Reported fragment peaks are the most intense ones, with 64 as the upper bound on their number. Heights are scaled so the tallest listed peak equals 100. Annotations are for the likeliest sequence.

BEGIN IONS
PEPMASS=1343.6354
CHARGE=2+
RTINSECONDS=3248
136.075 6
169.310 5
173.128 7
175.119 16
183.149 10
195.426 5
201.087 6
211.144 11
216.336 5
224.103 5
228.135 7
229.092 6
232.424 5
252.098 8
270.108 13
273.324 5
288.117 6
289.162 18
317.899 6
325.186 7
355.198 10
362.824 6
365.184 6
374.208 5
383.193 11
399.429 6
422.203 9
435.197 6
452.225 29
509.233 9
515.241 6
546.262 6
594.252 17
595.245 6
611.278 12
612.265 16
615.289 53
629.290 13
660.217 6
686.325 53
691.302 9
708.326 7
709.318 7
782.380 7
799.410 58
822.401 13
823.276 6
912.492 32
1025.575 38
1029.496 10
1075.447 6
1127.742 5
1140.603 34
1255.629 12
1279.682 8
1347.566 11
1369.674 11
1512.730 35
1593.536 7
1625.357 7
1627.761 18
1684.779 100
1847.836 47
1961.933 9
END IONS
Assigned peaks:
- 175.119: y1 +R
- 289.162: y2 +N
- 452.225: y3 +Y
- 615.289: y4 +Y
- 686.325: y5 +A
- 799.410: y6 +L
- 912.492: y7 +I
- 1025.575: y8 +I
- 1140.603: y9 +D
- 1255.629: y10 +D
- 1369.674: y11 +N
- 1512.730: y12 +E[Methyl]
- 1627.761: y13 +D
- 1684.779: y14 +G
- 1847.836: y15 +Y
- 1029.496: y17 2+ +PL
- 201.087: b2 +EA
- 288.117: b3 +S
- 515.241: b5 +IN
- 629.290: b6 +N
- 435.197: y3-NH3
- 782.380: y6-NH3
- 270.108: b3-H2O
- 383.193: b4-H2O
- 611.278: b6-H2O
- 612.265: b6-NH3
- 708.326: b7-H2O
- 709.318: b7-NH3
- 822.401: b8-NH3
- 183.149: int. PL-CO
- 211.144: int. PL
- 228.135: int. IN
- 229.092: int. NN
- 325.186: int. NPL
- 374.208: int. PLY
- 136.075: imm(Y)
Interpretation: EASINNPLYGDE[Methyl]NDDIILAYYNR (prob. 90%)
Modifications: methylation on E12
Elemental formula: C118H176N30O42
Theoretical neutral mass: 2685.2558 Da
Error: +0.2 ppm
Bond coverage: 19 of 22
Measured neutral mass: 2685.256 Da

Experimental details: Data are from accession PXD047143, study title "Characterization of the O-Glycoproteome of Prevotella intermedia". The sample was obtained from Prevotella intermedia ATCC 25611 = DSM 20706. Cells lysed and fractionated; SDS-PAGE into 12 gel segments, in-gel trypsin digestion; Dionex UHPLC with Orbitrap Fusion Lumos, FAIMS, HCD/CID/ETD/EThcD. The enzyme used for digestion was trypsin. The measurements were made on Orbitrap Fusion Lumos.